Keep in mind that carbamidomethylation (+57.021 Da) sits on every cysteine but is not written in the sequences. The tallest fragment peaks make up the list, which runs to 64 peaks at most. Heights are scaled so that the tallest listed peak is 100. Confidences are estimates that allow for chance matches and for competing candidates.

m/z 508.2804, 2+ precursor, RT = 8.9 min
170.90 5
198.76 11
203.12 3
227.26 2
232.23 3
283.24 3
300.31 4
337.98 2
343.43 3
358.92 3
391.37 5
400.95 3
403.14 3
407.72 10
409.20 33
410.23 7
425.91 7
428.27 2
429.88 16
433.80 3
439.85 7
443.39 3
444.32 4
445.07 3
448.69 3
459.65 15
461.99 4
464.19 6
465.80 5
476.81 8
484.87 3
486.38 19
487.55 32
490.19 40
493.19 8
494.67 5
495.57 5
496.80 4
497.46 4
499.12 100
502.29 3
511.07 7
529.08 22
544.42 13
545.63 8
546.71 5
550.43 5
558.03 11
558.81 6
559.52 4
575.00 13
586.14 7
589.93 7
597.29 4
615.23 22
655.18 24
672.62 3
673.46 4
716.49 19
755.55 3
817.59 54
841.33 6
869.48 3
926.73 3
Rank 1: VVTTGAGSPAR (prob. 99%)
Modified residues: none
Formula: C42H74N14O15
Mass error: +0.4 ppm
Explained intensity: 51%
Bonds covered: 7 of 10
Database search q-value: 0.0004
Taxon: Trichococcus patagoniensis
Residues the ladder does not order: S8-A10
Assignments: {"170.90": "a2", "198.76": "b2", "400.95": "b4", "409.20": "y9^2+", "429.88": "y4", "499.12": "parent-H2O^2+", "511.07": "b6-H2O", "529.08": "b6", "558.03": "y6", "586.14": "b7", "615.23": "y7", "655.18": "b8-H2O", "716.49": "y8", "817.59": "y9", "841.33": "b10"}

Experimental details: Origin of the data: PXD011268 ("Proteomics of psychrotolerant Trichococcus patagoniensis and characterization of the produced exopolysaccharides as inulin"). Sample from Trichococcus patagoniensis. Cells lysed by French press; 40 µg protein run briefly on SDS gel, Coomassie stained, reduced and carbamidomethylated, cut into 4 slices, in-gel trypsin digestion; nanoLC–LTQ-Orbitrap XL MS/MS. Sample conditions: strain: DSM 18806T; material: cells; treatment: growth at 30 °C; extract: French press lysate, in-gel tryptic digest; fraction: gel slice c. Digestion of the proteins employed trypsin. Note that fragmentation was by CID. Fragment tolerance: 0.5 m/z.